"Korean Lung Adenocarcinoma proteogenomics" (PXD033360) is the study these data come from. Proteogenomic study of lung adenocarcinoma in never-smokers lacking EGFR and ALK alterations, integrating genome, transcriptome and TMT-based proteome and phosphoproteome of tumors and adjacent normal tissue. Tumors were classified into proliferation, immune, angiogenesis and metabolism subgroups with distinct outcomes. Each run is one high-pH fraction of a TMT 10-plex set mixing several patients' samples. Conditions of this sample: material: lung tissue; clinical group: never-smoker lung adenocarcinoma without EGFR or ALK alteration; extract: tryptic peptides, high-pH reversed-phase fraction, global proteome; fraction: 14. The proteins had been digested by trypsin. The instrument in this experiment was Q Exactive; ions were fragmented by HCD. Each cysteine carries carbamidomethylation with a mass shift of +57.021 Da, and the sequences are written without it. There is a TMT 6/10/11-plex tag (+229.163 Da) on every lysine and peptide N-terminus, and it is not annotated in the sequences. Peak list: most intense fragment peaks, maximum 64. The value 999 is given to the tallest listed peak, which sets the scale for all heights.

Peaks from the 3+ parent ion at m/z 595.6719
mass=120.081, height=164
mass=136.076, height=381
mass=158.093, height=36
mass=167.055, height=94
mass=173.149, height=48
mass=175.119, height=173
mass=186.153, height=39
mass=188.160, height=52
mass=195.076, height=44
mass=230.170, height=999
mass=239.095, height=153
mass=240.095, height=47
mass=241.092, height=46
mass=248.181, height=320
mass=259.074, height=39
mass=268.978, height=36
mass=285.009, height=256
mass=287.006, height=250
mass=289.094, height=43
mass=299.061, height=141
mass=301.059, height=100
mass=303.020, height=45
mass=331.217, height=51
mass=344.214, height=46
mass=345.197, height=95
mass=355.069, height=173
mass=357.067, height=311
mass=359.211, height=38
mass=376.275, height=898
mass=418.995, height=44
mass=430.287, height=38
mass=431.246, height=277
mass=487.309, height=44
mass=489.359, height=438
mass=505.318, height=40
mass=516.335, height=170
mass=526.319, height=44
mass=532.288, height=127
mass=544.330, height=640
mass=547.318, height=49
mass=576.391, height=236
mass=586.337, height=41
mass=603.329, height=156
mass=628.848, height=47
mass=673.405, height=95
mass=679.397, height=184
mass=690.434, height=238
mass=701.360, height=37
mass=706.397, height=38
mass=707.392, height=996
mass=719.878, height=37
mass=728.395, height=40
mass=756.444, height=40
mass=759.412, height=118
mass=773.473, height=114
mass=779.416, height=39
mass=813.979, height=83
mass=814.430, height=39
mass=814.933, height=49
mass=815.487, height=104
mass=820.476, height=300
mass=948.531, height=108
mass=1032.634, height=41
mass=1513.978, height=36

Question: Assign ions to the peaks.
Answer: [(376.275, "y1"), (489.359, "y2"), (576.391, "y3"), (690.434, "y4"), (344.214, "b1"), (431.246, "b2"), (544.330, "b3"), (707.392, "b4"), (820.476, "b5"), (948.531, "b6"), (673.405, "y4-NH3"), (773.473, "y5-CH4SO"), (526.319, "b3-H2O"), (516.335, "a3"), (679.397, "a4"), (136.076, "imm. Y"), (230.170, "cleaved tag")]

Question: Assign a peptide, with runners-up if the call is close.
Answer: NSLYLQM(ox)NSLK
ID confidence: 0.99
Other contenders: none

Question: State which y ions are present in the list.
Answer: y1, y2, y3 and y4.

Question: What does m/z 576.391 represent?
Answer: m/z 576.391 is identified as y3, representing the last 3 residues (SLK), charge 1+.